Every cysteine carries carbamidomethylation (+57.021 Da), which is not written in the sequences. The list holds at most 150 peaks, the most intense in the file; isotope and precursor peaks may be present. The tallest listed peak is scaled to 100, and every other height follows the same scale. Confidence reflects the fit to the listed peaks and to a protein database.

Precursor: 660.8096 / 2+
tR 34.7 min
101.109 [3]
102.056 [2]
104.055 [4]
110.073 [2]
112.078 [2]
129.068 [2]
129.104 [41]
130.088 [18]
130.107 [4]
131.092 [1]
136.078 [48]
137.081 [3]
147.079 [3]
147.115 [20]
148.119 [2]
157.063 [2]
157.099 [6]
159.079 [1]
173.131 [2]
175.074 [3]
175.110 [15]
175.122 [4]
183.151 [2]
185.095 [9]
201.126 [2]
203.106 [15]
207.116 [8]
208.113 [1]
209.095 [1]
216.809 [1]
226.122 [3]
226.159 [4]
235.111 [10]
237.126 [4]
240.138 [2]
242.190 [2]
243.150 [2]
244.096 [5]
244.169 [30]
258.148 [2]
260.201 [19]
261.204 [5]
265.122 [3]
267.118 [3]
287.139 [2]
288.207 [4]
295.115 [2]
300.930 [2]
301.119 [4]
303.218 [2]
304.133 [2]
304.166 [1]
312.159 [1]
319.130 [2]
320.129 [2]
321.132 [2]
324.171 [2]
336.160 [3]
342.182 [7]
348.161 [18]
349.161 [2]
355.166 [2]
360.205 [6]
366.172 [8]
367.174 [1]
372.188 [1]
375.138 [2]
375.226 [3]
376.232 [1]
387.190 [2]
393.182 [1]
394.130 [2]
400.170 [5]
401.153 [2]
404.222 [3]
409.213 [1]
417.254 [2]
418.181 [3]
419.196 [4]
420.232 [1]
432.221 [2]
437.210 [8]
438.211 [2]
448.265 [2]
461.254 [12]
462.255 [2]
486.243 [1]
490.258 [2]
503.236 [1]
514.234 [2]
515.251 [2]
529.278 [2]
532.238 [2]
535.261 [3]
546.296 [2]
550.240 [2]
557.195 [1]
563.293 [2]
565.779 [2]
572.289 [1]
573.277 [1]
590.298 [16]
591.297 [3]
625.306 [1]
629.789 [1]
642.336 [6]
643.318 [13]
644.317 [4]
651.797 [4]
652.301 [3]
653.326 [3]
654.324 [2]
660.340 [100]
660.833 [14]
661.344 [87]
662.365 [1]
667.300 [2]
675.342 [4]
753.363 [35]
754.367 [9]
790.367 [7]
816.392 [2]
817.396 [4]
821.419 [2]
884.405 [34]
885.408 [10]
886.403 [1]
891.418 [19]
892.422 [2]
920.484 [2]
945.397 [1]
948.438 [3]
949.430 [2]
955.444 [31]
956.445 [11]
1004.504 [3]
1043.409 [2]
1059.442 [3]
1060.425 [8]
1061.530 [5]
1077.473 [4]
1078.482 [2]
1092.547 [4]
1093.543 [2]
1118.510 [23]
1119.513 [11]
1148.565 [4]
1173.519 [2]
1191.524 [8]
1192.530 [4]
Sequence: TTYAMYETGQR
Match probability: 99%
Also possible: none in contention
Mods: none
Chemical formula: C56H85N15O20S
Calculated mass: 1319.5816 Da
Backbone bonds with an ion: 8 of 10
Protein match: Putative HTH-type transcriptional regulator AnsR (BTBSAS_10023, A0A1D2KSM2)
Taxon: Brochothrix thermosphacta
Measured neutral mass: 1319.605 Da
Residues the ladder does not order: G9-Q10
What each peak is:
175.122 y1 +R
360.205 y3 +GQ
461.254 y4 +T
590.298 y5 +E
753.363 y6 +Y
884.405 y7 +M
955.444 y8 +A
1118.510 y9 +Y
203.106 b2 +TT
366.172 b3 +Y
437.210 b4 +A
572.289 y5-H2O
573.277 y5-NH3
287.139 y5-NH3^2+
185.095 b2-H2O
348.161 b3-H2O
419.196 b4-H2O
550.240 b5-H2O
175.110 a2
409.213 a4
651.797 p-H2O^2+
159.079 int. TG
207.116 int. YA-CO
235.111 int. YA
237.126 int. TY-CO
265.122 int. TY
267.118 int. MY-CO
295.115 int. MY
336.160 int. TYA
102.056 immonium E
104.055 immonium M
136.078 immonium Y
137.081 immonium Y iso1
349.161 b3-H2O iso1
367.174 b3 iso1
438.211 b4 iso1
462.255 y4 iso1
591.297 y5 iso1
652.301 p-H2O^2+ iso1
754.367 y6 iso1
885.408 y7 iso1
886.403 y7 iso2
956.445 y8 iso1
1119.513 y9 iso1
Probably co-isolated: KNEMYYDDIK, 2+, precursor 659.81. Ions: y1 147.115, b2 243.150, y2 260.201, y4 490.258, b4 503.236, y5 653.326, y6 816.392

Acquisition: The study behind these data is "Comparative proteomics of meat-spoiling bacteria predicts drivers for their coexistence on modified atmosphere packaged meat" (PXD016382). Sample details: material: bacterial cells; medium: meat simulation medium; time: exponential growth phase. Proteolytic enzyme: trypsin. The measurements used Q Exactive HF-X as the mass spectrometer and HCD for fragmentation.